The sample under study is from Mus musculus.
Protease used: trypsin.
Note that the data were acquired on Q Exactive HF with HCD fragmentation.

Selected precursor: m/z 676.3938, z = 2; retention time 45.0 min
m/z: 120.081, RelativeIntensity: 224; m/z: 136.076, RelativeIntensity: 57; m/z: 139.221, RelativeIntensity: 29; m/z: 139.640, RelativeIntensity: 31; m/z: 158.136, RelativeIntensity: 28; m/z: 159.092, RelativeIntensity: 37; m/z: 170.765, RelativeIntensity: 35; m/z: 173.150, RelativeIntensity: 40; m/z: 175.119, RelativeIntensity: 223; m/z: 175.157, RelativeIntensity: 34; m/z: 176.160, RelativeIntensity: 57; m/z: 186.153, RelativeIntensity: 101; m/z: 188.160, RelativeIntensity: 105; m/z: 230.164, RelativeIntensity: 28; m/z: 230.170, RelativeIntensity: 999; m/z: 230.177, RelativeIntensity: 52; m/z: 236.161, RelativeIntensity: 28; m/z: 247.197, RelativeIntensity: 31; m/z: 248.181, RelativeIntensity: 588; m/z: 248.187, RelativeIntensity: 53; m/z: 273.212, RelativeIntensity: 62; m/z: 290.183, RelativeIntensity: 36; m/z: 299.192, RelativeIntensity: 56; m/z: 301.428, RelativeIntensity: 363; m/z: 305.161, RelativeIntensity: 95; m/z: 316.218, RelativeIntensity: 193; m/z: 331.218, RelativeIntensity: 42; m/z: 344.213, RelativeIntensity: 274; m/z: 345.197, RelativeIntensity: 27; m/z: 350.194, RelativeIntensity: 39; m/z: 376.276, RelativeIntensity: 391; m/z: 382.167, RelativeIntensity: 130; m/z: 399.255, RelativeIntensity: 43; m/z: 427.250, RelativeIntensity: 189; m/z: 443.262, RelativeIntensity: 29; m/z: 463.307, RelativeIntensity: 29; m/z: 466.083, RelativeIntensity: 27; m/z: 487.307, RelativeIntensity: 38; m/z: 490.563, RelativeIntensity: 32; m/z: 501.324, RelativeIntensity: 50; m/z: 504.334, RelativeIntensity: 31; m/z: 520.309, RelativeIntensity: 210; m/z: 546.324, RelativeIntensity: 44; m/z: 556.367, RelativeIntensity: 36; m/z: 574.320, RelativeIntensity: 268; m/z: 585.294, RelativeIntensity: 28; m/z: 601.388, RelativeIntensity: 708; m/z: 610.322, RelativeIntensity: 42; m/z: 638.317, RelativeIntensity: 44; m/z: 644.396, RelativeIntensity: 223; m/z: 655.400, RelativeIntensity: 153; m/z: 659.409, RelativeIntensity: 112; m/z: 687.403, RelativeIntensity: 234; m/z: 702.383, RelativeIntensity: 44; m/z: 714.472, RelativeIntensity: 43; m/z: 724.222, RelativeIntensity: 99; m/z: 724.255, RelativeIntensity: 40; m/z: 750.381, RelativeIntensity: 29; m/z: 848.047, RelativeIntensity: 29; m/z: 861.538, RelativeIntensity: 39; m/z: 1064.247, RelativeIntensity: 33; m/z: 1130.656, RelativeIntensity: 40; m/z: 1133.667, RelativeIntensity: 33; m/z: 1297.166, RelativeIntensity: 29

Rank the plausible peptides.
{"[+229.1629]-NM[+15.9949]FLPQK[+229.1629]": "almost certain, 99%"}

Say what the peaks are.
{"230.170": "whole tag", "601.388": "y3", "376.276": "y1", "344.213": "b1", "574.320": "b3-CH4SO", "687.403": "b4-CH4SO", "120.081": "Imm-F", "644.396": "parent-CH4SO(2+)", "316.218": "a1", "427.250": "b2-CH4SO", "638.317": "b3", "714.472": "y4", "610.322": "a3", "861.538": "y5", "487.307": "y2-NH3", "504.334": "y2"}

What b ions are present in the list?
b1 and b3.

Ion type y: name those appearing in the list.
y1, y2, y3, y4 and y5.

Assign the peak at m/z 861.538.
The ion observed at m/z 861.538 is y5. It represents the last 5 residues (FLPQK), charge 1+.